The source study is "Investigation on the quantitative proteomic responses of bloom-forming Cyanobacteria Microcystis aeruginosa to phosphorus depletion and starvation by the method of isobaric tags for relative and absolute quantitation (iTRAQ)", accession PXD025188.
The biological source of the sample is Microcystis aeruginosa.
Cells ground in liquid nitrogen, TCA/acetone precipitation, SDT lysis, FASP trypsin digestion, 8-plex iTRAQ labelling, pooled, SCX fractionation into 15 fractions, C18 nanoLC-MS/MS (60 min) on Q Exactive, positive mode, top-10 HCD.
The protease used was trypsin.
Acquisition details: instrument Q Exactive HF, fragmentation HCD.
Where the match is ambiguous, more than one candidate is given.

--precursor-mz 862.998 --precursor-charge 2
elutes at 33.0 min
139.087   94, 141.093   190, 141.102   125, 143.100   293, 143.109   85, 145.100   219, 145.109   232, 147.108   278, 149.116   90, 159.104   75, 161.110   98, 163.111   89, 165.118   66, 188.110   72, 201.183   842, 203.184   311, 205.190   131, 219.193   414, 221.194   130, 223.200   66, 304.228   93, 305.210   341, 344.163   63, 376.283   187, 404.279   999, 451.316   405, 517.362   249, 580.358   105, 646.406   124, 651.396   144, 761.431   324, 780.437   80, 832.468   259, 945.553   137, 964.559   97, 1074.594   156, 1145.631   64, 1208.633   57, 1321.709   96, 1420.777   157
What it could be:
1. [+304.2054]-VIEDALEAEK[+304.2054] 0.99
Molecular formula: C62[13C]14H129N17[15N]2O25
Calculated mass: 1723.9817 Da
Explained intensity: 48%
Cleavages seen: 9 of 9
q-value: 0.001
From protein: Protein Thf1 (psb29, B0JTG0)
Protein positions: 209-218
Species: Microcystis aeruginosa
Measured neutral mass: 1723.981 Da
Order taken from the database: none
Ion assignments:
y1	451.316
y2	580.358
y3	651.396
y4	780.437
y6	964.559
y8	1208.633
y9	1321.709
b1	404.279
b2	517.362
b3	646.406
b4	761.431
b5	832.468
b6	945.553
b7	1074.594
b8	1145.631
a1	376.283
cleaved tag	305.210